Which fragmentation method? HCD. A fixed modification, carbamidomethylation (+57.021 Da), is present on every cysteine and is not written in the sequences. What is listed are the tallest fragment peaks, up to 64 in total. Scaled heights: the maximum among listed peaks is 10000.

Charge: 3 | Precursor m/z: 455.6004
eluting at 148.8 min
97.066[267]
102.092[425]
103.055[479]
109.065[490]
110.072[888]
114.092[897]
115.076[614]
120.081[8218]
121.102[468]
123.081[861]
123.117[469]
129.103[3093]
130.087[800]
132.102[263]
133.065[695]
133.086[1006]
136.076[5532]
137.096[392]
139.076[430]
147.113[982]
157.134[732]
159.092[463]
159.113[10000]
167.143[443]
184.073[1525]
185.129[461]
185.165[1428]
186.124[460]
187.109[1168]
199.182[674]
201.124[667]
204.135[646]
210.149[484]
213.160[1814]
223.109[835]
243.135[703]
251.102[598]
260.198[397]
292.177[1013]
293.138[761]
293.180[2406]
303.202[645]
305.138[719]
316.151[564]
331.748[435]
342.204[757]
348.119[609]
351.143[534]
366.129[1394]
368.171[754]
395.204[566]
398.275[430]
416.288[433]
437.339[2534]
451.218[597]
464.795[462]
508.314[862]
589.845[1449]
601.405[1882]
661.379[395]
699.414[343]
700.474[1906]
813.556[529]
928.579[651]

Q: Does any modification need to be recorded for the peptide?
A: No, there is none to report.

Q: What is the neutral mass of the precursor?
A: Subtract 1.00728 from the m/z and multiply the result by 3: 1363.779 Da.

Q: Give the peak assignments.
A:
m/z 129.103: y1-H2O
m/z 130.087: y1-NH3
m/z 136.076: immonium Y
m/z 147.113: y1
m/z 159.113: a2
m/z 186.124: y2-H2O
m/z 187.109: b2
m/z 204.135: y2
m/z 303.202: y3
m/z 316.151: int SDI
m/z 348.119: int YSD-H2O
m/z 366.129: int YSD
m/z 398.275: y4-H2O
m/z 416.288: y4
m/z 464.795: y9^2
m/z 508.314: y10^2
m/z 589.845: y11^2
m/z 601.405: y6
m/z 700.474: y7
m/z 813.556: y8
m/z 928.579: y9

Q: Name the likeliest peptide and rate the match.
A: SVYSDIVGKIVGK
Posterior probability: 0.99

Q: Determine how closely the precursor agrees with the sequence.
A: The m/z should be 455.5976 in theory, so the error is +6.0 ppm.

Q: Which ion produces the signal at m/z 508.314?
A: m/z 508.314 = y10^2; the last 10 residues (SDIVGKIVGK), charge 2+.

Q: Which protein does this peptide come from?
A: TBC1 domain family member 24 (TBC1D24, Q9ULP9), residues 72 to 84.

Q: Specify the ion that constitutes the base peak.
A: The signal at m/z 159.113 is annotated a2: the first 2 residues (SV), charge 1+, minus CO.